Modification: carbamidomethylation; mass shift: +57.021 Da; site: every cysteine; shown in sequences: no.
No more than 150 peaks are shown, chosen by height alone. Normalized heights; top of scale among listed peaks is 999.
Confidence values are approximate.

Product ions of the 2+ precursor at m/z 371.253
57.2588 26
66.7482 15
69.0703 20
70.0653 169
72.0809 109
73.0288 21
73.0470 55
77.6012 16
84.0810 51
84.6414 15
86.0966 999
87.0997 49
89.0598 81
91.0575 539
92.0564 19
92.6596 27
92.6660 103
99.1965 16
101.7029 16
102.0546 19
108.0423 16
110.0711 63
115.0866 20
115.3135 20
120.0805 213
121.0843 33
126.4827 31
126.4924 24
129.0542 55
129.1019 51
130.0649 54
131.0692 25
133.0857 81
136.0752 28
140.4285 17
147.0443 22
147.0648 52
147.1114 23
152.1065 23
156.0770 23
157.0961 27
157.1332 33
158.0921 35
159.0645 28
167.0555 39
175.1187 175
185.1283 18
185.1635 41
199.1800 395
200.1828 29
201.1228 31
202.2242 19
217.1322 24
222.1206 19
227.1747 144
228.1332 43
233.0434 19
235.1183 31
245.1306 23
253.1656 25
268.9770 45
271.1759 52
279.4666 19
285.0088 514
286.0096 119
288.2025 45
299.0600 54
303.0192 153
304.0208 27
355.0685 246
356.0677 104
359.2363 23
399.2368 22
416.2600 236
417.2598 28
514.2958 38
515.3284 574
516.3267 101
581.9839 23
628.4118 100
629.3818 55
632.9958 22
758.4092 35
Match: LLVGALR
Certainty: 99%
Mods: none
Monoisotopic mass: 740.4909 Da
Bond coverage: 6 of 6
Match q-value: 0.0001
Protein: Monocyte differentiation antigen CD14 (CD14, P08571)
Taxon: Homo sapiens
Precursor neutral mass: 740.491 Da
Cleavage: one end was not made by the enzyme
Residues whose order the peaks leave open: none
Peak labels: 86.0966 (Imm-L/I); 515.3284 (y5); 199.1800 (a2); 416.2600 (y4); 175.1187 (y1); 227.1747 (b2); 72.0809 (Imm-V); 516.3267 (y5 M+1); 628.4118 (y6); 271.1759 (y2-NH3); 129.1019 (int(VG-CO)); 87.0997 (Imm-L/I M+1); 288.2025 (y2); 228.1332 (int(VGA)); 158.0921 (y1-NH3); 157.1332 (int(AL-CO)); 200.1828 (a2 M+1); 417.2598 (y4 M+1); 157.0961 (int(VG)); 359.2363 (y3); 399.2368 (y4-NH3); 185.1283 (int(AL))

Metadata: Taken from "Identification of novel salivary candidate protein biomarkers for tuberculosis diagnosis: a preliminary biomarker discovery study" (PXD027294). Sampled organism(s): Homo sapiens. Conditions of this sample: material: saliva. Digestion: trypsin. Run on Q Exactive, fragmented with HCD.